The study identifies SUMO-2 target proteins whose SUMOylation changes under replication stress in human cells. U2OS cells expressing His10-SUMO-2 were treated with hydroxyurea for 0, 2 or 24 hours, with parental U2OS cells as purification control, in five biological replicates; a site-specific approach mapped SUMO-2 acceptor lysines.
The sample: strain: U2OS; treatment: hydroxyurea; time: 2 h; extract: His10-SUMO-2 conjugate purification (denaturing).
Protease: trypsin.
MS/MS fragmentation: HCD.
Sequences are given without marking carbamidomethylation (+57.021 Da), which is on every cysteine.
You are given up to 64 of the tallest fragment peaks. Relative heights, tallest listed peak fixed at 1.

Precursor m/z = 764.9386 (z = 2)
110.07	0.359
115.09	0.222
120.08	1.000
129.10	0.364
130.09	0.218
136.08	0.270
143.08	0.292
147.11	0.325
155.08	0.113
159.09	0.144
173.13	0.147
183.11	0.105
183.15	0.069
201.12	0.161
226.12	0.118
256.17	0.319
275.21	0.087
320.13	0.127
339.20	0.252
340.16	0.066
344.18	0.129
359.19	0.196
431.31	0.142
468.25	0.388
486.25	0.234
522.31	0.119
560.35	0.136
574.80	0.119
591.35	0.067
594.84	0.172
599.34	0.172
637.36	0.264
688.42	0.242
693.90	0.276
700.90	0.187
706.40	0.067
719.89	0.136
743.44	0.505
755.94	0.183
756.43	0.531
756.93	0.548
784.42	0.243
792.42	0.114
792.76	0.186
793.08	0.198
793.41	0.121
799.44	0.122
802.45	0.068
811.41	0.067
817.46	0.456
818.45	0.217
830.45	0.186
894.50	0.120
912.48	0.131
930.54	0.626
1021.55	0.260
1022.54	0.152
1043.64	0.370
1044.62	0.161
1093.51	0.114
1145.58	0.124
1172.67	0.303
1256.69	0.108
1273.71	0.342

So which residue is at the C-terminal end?
Lysine, i.e. K.

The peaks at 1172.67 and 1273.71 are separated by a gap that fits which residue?
The peaks are 101.04 apart, matching threonine (T) with residue mass 101.05.

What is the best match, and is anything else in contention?
(+43.01)-VLTELLEQERKK - 99%

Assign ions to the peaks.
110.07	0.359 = unknown
115.09	0.222 = a1+
120.08	1.000 = unknown
129.10	0.364 = y1-H2O+
130.09	0.218 = y1-NH3+
136.08	0.270 = unknown
143.08	0.292 = b1+
147.11	0.325 = y1+
155.08	0.113 = unknown
159.09	0.144 = unknown
173.13	0.147 = unknown
183.11	0.105 = unknown
183.15	0.069 = unknown
201.12	0.161 = unknown
226.12	0.118 = unknown
256.17	0.319 = b2+
275.21	0.087 = y2+
320.13	0.127 = unknown
339.20	0.252 = b3-H2O+
340.16	0.066 = unknown
344.18	0.129 = int. LTE
359.19	0.196 = unknown
431.31	0.142 = y3+
468.25	0.388 = b4-H2O+
486.25	0.234 = b4+
522.31	0.119 = y8++
560.35	0.136 = y4+
574.80	0.119 = unknown
591.35	0.067 = unknown
594.84	0.172 = unknown
599.34	0.172 = b5+
637.36	0.264 = y10++
688.42	0.242 = y5+
693.90	0.276 = y11++
700.90	0.187 = unknown
706.40	0.067 = unknown
719.89	0.136 = unknown
743.44	0.505 = unknown
755.94	0.183 = p-H2O++
756.43	0.531 = p-NH3++
756.93	0.548 = p-NH3++ 13C
784.42	0.243 = unknown
792.42	0.114 = unknown
792.76	0.186 = unknown
793.08	0.198 = unknown
793.41	0.121 = unknown
799.44	0.122 = y6-H2O+
802.45	0.068 = unknown
811.41	0.067 = unknown
817.46	0.456 = y6+
818.45	0.217 = unknown
830.45	0.186 = unknown
894.50	0.120 = unknown
912.48	0.131 = unknown
930.54	0.626 = y7+
1021.55	0.260 = unknown
1022.54	0.152 = unknown
1043.64	0.370 = y8+
1044.62	0.161 = unknown
1093.51	0.114 = unknown
1145.58	0.124 = unknown
1172.67	0.303 = y9+
1256.69	0.108 = y10-NH3+
1273.71	0.342 = y10+